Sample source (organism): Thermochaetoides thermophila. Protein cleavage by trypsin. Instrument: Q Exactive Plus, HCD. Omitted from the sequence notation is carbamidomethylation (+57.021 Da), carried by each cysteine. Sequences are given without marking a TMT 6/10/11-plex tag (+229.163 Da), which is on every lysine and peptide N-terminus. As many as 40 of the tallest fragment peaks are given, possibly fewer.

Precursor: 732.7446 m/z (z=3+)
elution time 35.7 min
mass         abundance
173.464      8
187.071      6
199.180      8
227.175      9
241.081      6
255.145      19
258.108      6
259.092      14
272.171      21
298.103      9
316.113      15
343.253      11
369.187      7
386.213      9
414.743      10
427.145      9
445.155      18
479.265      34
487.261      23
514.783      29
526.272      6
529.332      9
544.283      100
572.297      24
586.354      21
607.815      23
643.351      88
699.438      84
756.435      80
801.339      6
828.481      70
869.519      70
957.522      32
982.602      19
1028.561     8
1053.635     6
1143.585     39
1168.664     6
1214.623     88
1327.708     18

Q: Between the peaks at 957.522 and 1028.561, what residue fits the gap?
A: The gap equals 71.039 and corresponds to alanine (A), which has a residue mass of 71.037.

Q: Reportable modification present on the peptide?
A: No, none.

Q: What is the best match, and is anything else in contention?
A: IWGIEEADAILLVGTNPR (99%)

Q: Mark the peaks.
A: 272.171 y2, 386.213 y3, 487.261 y4, 544.283 y5, 643.351 y6, 756.435 y7, 869.519 y8, 982.602 y9, 1053.635 y10, 1168.664 y11, 343.253 b1, 529.332 b2, 586.354 b3, 699.438 b4, 828.481 b5, 957.522 b6, 1028.561 b7, 1143.585 b8, 1214.623 b9, 1327.708 b10, 255.145 y2-NH3, 369.187 y3-NH3, 526.272 y5-H2O, 187.071 AD internal, 199.180 IL-CO internal, 227.175 IL internal, 241.081 EE-H2O internal, 258.108 ADA internal, 259.092 EE internal, 298.103 EAD-H2O internal, 316.113 EAD internal, 445.155 EEAD internal

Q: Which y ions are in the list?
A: y2, y3, y4, y5, y6, y7, y8, y9, y10 and y11.

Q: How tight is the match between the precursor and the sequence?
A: Calculated m/z: 732.7457; error: -1.5 ppm.

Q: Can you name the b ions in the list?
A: b1, b2, b3, b4, b5, b6, b7, b8, b9 and b10.

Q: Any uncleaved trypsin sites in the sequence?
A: It has none.